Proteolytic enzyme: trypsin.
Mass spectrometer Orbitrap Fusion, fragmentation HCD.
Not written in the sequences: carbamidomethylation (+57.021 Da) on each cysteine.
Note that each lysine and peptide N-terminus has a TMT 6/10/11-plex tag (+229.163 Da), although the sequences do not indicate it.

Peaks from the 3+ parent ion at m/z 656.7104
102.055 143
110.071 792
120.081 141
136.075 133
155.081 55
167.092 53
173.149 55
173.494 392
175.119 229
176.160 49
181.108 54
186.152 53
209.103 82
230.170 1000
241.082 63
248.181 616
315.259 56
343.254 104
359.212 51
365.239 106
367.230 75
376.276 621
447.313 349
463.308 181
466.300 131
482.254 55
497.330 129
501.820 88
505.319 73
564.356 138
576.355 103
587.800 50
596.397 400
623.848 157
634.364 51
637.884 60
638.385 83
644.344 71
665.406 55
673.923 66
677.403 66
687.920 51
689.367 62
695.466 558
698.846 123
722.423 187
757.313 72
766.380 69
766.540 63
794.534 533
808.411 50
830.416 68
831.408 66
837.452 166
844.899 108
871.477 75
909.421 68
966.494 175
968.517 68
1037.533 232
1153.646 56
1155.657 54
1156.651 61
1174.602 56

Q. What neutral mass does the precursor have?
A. The value is 1967.109 Da, the product of (m/z − 1.00728) and 3.

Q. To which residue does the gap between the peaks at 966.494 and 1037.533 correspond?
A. With a residue mass of 71.037, alanine (A) matches the gap of 71.039.

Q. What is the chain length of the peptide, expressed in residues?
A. The peptide is 15 residues long.

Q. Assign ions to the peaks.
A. 376.276 (y1); 463.308 (y2); 564.356 (y3); 665.406 (y4); 722.423 (y5); 837.452 (y6); 966.494 (y7); 1037.533 (y8); 587.800 (y9^2+); 497.330 (b3); 596.397 (b4); 695.466 (b5); 794.534 (b6); 466.300 (b7^2+); 501.820 (b8^2+); 623.848 (b10^2+); 766.540 (a6); 181.108 (internal HA-CO); 209.103 (internal HA); 102.055 (imm. E); 110.071 (imm. H); 230.170 (cleaved tag)

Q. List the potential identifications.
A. {"PGLVVVHAEDGTTSK": "99%"}

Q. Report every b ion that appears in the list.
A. b3, b4, b5, b6, b7, b8 and b10.

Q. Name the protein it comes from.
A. ATP synthase F(1) complex subunit delta, mitochondrial (A0A8D1J8R6), residues 82 to 96; the same sequence is also encoded elsewhere (other genes: 2).